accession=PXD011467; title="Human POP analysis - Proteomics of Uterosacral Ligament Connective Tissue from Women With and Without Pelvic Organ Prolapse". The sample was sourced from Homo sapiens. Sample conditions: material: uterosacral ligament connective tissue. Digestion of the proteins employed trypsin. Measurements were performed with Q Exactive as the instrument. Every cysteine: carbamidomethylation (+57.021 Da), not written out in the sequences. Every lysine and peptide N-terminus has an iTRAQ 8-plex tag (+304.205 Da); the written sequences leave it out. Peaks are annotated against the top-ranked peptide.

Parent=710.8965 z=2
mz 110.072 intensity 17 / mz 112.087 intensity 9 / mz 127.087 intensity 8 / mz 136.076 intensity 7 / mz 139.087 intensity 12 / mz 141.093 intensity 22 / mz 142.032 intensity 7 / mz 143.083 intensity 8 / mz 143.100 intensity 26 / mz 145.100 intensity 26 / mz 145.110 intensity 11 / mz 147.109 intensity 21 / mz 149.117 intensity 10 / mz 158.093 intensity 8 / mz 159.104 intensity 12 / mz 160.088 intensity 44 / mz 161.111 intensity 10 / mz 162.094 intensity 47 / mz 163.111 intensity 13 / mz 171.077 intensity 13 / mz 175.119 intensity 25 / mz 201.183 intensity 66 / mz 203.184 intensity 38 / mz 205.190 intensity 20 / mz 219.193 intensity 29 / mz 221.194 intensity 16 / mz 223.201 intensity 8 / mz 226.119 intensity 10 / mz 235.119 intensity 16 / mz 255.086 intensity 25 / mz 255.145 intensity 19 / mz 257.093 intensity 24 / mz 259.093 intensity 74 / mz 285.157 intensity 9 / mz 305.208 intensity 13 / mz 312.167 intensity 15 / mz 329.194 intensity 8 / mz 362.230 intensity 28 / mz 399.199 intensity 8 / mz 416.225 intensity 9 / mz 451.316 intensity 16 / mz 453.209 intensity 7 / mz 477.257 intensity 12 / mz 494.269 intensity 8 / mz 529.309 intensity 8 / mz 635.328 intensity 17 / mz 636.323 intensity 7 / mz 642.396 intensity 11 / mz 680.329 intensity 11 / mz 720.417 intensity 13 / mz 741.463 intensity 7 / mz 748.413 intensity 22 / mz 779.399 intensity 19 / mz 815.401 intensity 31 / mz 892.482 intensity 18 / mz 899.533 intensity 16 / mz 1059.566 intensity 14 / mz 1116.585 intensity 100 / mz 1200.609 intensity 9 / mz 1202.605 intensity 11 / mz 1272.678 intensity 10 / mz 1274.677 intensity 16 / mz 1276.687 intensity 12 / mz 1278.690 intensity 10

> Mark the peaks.
y_1 +R = 175.119, y_3 +GP = 329.194, y_4 +S = 416.225, y_5 +L = 529.309, y_6 +L = 642.396, y_7 +V = 741.463, y_9 +GT = 899.533, y_10 +C = 1059.566, b_1 +G = 362.230, b_4 +CGT = 680.329, b_5 +V = 779.399, b_6 +L = 892.482, y_1-NH3 = 158.093, y_2-NH3 = 255.145, y_3-NH3 = 312.167, y_4-NH3 = 399.199, a_2 = 494.269, immonium R-NH3 = 112.087

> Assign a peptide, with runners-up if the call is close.
GCGTVLLSGPR, probability 0.99